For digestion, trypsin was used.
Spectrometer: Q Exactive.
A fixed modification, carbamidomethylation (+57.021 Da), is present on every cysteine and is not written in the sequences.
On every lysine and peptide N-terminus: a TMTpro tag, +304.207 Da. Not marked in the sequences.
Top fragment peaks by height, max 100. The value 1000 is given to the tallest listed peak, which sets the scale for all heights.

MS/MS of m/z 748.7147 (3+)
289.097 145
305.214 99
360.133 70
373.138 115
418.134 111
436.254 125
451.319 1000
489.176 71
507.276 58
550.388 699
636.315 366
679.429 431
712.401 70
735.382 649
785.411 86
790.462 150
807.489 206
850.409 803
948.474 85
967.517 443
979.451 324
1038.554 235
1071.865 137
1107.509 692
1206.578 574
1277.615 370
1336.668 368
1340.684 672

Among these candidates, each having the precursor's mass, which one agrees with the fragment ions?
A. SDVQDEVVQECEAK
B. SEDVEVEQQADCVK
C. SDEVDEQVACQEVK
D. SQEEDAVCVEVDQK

SDEVDEQVACQEVK, option C.

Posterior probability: 0.99
Fragment assignments: 451.319 is y1, 850.409 is b5, 550.388 is y2, 1107.509 is b7, 735.382 is b4, 1206.578 is b8, 967.517 is y5, 679.429 is y3, 1277.615 is b9, 636.315 is b3, 979.451 is b6, 1038.554 is y6, 807.489 is y4, 790.462 is y4-NH3, 289.097 is CQ internal, 305.214 is whole tag, 489.176 is ACQE internal, 360.133 is ACQ internal, 507.276 is b2